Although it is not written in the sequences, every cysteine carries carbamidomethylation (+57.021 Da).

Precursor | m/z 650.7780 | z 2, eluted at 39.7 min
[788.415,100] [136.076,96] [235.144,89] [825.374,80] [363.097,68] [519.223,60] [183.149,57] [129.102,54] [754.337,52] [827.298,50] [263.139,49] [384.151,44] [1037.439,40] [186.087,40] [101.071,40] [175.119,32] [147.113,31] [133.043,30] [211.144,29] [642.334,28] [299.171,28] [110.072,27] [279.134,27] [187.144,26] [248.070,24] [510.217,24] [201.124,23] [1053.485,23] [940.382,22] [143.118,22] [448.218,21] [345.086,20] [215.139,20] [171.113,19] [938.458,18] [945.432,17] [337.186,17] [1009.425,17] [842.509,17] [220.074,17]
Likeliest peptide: CSDIATEYEGR (prob. 0.99)
Precursor mass error: +1.0 ppm; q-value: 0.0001; Source protein: Tenascin-like protein (GL50803_0095162, A8BZA2); Organism: Giardia intestinalis; Measured neutral mass: 1299.541 Da; Order taken from the database: C1-S2, T6-G10
What each peak is:
[788.415,100] [none] [136.076,96] [imm. Y] [235.144,89] [none] [825.374,80] [y7] [363.097,68] [b3] [519.223,60] [none] [183.149,57] [none] [129.102,54] [none] [754.337,52] [y6] [827.298,50] [none] [263.139,49] [none] [384.151,44] [none] [1037.439,40] [none] [186.087,40] [none] [101.071,40] [none] [175.119,32] [y1] [147.113,31] [none] [133.043,30] [a1] [211.144,29] [none] [642.334,28] [none] [299.171,28] [none] [110.072,27] [none] [279.134,27] [none] [187.144,26] [none] [248.070,24] [b2] [510.217,24] [none] [201.124,23] [none] [1053.485,23] [y9] [940.382,22] [none] [143.118,22] [none] [448.218,21] [none] [345.086,20] [b3-18] [215.139,20] [none] [171.113,19] [none] [938.458,18] [y8] [945.432,17] [none] [337.186,17] [none] [1009.425,17] [none] [842.509,17] [none] [220.074,17] [a2]

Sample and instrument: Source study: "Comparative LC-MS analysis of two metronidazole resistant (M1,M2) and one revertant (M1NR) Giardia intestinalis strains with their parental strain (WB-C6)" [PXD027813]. organism=Giardia lamblia ATCC 50803. Experimental condition: material: trophozoite cells; medium: TYI-S-33; strain: WB-C6; genotype: parental, metronidazole sensitive. Proteins were subjected to digestion with trypsin. Spectra from Q Exactive Plus, fragmentation method HCD.